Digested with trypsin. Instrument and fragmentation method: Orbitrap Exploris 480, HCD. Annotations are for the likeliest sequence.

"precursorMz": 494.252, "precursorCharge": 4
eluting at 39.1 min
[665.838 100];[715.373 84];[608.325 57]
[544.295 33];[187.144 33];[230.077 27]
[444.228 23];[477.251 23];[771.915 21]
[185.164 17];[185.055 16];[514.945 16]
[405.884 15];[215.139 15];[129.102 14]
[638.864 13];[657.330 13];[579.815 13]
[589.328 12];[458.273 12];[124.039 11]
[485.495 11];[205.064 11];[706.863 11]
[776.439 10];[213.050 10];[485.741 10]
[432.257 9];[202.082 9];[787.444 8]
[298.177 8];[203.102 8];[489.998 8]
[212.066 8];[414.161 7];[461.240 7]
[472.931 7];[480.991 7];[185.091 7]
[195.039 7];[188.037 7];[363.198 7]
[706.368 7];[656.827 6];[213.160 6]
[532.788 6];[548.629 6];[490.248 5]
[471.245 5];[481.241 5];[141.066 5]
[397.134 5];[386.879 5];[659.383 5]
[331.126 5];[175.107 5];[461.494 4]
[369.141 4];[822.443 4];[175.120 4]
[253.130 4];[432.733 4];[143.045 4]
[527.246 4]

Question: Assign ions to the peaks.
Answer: [(665.838, "y12++"), (715.373, "y13++"), (608.325, "y11++"), (544.295, "y9++"), (187.144, "int(TI-CO)"), (230.077, "b2"), (444.228, "y12+++"), (477.251, "y13+++"), (771.915, "y14++"), (185.164, "int(IV-CO)"), (514.945, "y14+++"), (405.884, "y11+++"), (215.139, "int(TI)"), (657.330, "y12-NH3++"), (579.815, "y10++"), (458.273, "y7++"), (706.863, "y13-NH3++"), (213.050, "b2-NH3"), (432.257, "y3"), (202.082, "a2"), (787.444, "y6"), (203.102, "int(TT)"), (489.998, "precursor-NH3++++"), (212.066, "b2-H2O"), (414.161, "b4-H2O"), (185.091, "int(TT-H2O)"), (363.198, "y9+++"), (706.368, "y13-H2O++"), (213.160, "int(IV)"), (548.629, "y15+++"), (490.248, "precursor-NH3++++ 13C"), (386.879, "y10+++"), (659.383, "y5"), (331.126, "b3"), (175.107, "int(TT-CO)"), (822.443, "y15++"), (175.120, "y1"), (527.246, "b5-H2O")]

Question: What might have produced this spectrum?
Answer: DNTTIVN(deam)GAGDKQNIKER - 99%

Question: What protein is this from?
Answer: Chaperonin GroEL (groL, A0A139LU47, Bacteroides intestinalis), residues 328 to 345.

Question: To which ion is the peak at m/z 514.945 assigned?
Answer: m/z 514.945, ion y14+++, the last 14 residues (IVNGAGDKQNIKER), charge 3+.

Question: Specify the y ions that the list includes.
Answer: y1, y3, y5, y6, y7, y9, y10, y11, y12, y13, y14 and y15.

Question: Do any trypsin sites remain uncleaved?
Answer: 2, namely after K12 and K16.